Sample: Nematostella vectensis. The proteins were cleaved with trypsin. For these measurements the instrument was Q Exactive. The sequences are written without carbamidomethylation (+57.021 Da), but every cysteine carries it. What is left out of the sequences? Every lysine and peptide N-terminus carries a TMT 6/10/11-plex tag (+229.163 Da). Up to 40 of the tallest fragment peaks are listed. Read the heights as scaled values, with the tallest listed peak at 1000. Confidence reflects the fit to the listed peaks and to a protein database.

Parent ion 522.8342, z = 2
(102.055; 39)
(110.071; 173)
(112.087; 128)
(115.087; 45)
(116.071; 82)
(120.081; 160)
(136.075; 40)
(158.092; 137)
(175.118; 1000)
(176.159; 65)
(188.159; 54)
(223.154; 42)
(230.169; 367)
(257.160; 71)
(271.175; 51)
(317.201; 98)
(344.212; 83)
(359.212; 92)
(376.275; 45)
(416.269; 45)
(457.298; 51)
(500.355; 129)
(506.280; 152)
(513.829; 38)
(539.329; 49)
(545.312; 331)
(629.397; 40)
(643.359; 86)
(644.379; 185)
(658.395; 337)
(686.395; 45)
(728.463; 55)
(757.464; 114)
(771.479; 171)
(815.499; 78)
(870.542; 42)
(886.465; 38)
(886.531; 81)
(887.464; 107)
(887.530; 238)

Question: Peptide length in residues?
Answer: It has 7 residues.

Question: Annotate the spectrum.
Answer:
immonium E 102.055
immonium R-NH3 112.087
y1-NH3 158.092
y1 175.118
tag ion 230.169
y2-NH3 271.175
b1 317.201
b2 416.269
y4 500.355
precursor-H2O++ 513.829
b3 545.312
y5 629.397
b4 644.379
y6 728.463
b5 757.464
b6 870.542

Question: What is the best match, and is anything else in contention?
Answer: SVEVILR
Conf.: 0.99

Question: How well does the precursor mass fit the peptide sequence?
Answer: m/z (calc) = 522.8344; error = -0.3 ppm.

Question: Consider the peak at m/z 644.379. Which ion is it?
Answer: m/z: 644.379 | Ion: b4 | Description: the first 4 residues (SVEV), charge 1+

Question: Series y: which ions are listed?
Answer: y1, y4, y5 and y6.

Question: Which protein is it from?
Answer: DNA replication licensing factor MCM6 (NEMVEDRAFT_v1g192492, A7SQR1), residues 217 to 223.